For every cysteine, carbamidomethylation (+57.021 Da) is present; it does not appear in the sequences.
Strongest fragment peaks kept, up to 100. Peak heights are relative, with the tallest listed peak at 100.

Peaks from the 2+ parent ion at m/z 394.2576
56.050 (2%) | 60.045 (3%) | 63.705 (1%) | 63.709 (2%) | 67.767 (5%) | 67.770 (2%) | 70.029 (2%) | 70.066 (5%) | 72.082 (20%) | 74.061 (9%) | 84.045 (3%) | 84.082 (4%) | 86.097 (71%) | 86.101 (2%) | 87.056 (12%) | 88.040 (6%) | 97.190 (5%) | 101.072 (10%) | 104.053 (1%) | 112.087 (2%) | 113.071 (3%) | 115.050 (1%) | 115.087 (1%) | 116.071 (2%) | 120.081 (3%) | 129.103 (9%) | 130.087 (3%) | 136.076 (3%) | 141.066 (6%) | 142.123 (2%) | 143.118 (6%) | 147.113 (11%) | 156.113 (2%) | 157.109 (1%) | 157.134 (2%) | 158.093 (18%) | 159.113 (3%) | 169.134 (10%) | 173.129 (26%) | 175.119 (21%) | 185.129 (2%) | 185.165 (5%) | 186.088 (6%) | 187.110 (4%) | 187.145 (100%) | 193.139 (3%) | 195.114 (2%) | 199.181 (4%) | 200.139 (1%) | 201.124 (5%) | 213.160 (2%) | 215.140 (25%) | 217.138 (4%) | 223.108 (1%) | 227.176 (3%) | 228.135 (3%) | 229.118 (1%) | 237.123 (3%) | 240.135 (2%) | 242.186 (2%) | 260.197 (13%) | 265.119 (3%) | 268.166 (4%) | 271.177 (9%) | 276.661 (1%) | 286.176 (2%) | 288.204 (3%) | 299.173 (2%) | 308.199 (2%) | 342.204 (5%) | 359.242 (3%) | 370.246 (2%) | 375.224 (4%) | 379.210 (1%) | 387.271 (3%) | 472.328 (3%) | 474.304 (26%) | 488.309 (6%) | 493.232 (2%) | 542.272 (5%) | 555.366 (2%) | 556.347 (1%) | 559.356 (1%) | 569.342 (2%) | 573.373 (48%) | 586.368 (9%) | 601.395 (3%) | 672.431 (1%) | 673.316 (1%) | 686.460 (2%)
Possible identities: {"TLVSVLR": "near certain, 99%"}
Mods: none
Calculated monoisotopic mass: 786.4963 Da
Precursor error: +5.5 ppm
Matched intensity: 60%
Backbone bonds with an ion: 6 of 6
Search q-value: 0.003
Neutral mass: 786.501 Da
Order taken from the database: none
Fragment annotation:
187.145 a2
86.097 imm(L/I)
573.373 y5
474.304 y4
215.140 b2
175.119 y1
72.082 imm(V)
158.093 y1-17
271.177 y2-17
74.061 a1
185.165 int. LV-28
187.110 int. VS
268.166 int. VSV-18
387.271 y3
159.113 int. VS-28
288.204 y2
60.045 imm(S)
686.460 y6
112.087 imm(R-17)
213.160 int. LV
286.176 int. VSV
555.366 y5-18
370.246 y3-17
157.109 y1-18
556.347 y5-17

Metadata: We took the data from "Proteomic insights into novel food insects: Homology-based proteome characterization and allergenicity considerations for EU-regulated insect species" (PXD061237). Protein cleavage by trypsin. MS used: Q Exactive HF.